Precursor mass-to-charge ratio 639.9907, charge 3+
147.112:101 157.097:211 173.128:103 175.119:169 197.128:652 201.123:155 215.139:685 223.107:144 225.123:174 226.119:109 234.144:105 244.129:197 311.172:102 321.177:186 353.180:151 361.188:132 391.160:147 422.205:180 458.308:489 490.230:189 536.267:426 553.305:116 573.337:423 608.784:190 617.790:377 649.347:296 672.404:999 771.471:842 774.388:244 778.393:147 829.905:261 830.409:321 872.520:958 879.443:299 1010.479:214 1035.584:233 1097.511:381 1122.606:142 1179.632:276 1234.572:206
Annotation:
y1+ +K: 147.112
y2+ +S: 234.144
y3+ +S: 321.177
y4++ +Q: 225.123
y5+ +S: 536.267
y6+ +I: 649.347
y7+ +E: 778.393
y8+ +T: 879.443
y9+ +M: 1010.479
y10+ +S: 1097.511
y11+ +H: 1234.572
y11++: 617.790
y14++ +SLI: 774.388
y11-H2O++: 608.784
y15-NH3++: 829.905
b3-H2O+: 353.180
b5-H2O+: 553.305
a2+: 215.139
y15-NH3++ isotope: 830.409
ID: EIQSLIHSMTEISQSSK
Confidence: firm
PTMs: none | Formula: C80H136N22O30S | Precursor error: -0.6 ppm | Bond coverage: 12 of 16 | Source protein: Chemotaxis protein (B9G79_11460, A0A1Z3N9I8) | Residues: 306-322 | Species: Bdellovibrio bacteriovorus | Residues the ladder does not order: E1-Q3, S4-I6
Probably co-isolated: VGSYTVVDALVR (2+, m/z 639.86): b2+ 157.097, y1+ 175.119, b3+ 244.129, y4+ 458.308, y5+ 573.337, y6+ 672.404, y7+ 771.471, y8+ 872.520, y9+ 1035.584, y11+ 1179.632

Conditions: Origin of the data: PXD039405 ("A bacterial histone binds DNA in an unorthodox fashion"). Experimental condition: organism: Bdellovibrio bacteriovorus; material: cells; extract: whole cell extract; method: Q Exactive, HCD, 120 min gradient. Digestion of the proteins employed trypsin. Fragmentation was done with HCD.